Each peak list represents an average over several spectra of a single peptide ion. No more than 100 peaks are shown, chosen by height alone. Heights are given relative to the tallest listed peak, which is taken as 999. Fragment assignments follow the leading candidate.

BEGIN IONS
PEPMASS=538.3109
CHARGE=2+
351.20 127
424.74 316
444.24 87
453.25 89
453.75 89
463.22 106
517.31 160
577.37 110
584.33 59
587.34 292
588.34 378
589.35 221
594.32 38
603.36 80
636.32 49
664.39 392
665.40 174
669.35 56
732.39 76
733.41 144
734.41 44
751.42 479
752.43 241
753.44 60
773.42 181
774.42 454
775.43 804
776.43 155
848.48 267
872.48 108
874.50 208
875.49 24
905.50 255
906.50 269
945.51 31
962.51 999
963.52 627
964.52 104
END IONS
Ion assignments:
  962.51 y10
  963.52 y10 isotope
  751.42 y7
  664.39 y6
  424.74 y8++
  906.50 y9 isotope
  848.48 y8
  905.50 y9
  752.43 y7 isotope
  665.40 y6 isotope
  733.41 y7-H2O
  351.20 y3
  577.37 y5
  964.52 y10 2nd isotope
  453.25 y9++
  453.75 y9++ isotope
  444.24 y9-H2O++
  753.44 y7 2nd isotope
  734.41 y7-H2O isotope
  594.32 b7-H2O
Best match: LGGPSSLLGFK
Probability correct: 99%
Molecular formula: C50H82N12O14
Theoretical neutral mass: 1074.6073 Da
Backbone bonds with an ion: 7 of 10
Order taken from the database: G9-K11

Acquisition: The material is from Zea mays. Frag. method: CID.